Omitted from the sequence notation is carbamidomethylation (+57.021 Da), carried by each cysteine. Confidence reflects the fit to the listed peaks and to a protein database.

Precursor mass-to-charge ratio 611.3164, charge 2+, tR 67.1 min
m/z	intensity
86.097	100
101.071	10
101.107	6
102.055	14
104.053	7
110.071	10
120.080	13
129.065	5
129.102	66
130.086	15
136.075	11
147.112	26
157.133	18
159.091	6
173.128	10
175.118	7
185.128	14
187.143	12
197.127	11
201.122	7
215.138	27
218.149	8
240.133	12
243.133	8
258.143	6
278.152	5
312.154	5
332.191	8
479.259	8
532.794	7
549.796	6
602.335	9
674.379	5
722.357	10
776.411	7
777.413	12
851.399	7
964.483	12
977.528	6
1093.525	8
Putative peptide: KELEGWFNAK
Match probability: 99%
Theoretical neutral mass: 1220.6190 Da | Intensity explained: 68% | Protein: Keratin, type I cytoskeletal 13-like (LOC115575999, A0A671WEC4) | Location: 284-293 | Organism: Sparus aurata | Measured neutral mass: 1220.618 Da | Order not shown by the fragments: G5-W6
Annotation: [(86.097, "imm L/I"), (101.107, "a1+"), (102.055, "imm E"), (120.080, "imm F"), (129.102, "y1-H2O+"), (130.086, "y1-NH3+"), (147.112, "y1+"), (159.091, "imm W"), (201.122, "y2-NH3+"), (215.138, "internal EL-CO"), (218.149, "y2+"), (240.133, "b2-H2O+"), (243.133, "internal EL"), (258.143, "b2+"), (332.191, "y3+"), (479.259, "y4+"), (722.357, "y6+"), (851.399, "y7+"), (964.483, "y8+"), (1093.525, "y9+")]

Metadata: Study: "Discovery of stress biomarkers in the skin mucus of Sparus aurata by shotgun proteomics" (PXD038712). The origin of the sample is Sparus aurata. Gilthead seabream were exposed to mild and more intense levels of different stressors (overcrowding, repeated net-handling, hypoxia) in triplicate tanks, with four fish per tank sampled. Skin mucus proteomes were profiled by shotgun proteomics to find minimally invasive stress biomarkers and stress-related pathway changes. Experimental condition: material: skin mucus; treatment: hypoxia. Proteolysis: trypsin. For these measurements the instrument was Q Exactive.